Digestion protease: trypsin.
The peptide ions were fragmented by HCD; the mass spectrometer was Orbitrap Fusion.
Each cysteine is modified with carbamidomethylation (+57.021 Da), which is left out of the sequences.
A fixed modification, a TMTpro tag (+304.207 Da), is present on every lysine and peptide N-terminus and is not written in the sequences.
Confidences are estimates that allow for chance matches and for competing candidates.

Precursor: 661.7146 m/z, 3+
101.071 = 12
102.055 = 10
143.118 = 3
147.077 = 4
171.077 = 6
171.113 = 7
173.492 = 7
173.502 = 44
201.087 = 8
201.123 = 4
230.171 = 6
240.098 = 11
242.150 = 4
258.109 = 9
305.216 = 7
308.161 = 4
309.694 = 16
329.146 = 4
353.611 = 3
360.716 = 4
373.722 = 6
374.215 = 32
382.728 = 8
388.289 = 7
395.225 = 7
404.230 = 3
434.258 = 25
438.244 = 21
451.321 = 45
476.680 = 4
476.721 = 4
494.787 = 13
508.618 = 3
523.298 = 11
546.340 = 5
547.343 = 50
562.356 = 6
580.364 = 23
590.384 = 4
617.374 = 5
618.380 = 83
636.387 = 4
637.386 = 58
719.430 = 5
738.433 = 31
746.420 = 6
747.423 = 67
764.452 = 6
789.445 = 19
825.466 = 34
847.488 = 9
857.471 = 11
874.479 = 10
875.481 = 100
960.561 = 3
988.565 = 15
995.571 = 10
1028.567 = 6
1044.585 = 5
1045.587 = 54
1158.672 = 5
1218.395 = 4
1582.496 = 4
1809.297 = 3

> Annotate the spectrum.
101.071 immonium Q; 102.055 immonium E; 143.118 int. LG-CO; 171.113 int. LG; 201.087 int. AE; 201.123 int. LS; 240.098 int. EQ-H2O; 242.150 int. QL; 258.109 int. EQ; 305.216 tag ion; 329.146 int. AEQ; 360.716 y4-H2O++; 404.230 y5-H2O++; 434.258 b1; 451.321 y1; 547.343 b2; 562.356 y2-H2O; 580.364 y2; 590.384 a3; 618.380 b3; 637.386 y3; 719.430 a4; 738.433 y4; 747.423 b4; 825.466 y5; 847.488 a5; 857.471 b5-H2O; 875.481 b5; 988.565 b6; 995.571 y7; 1028.567 b7-NH3; 1045.587 b7; 1158.672 b8

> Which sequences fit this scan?
ELAEQLGLSTGEK (high)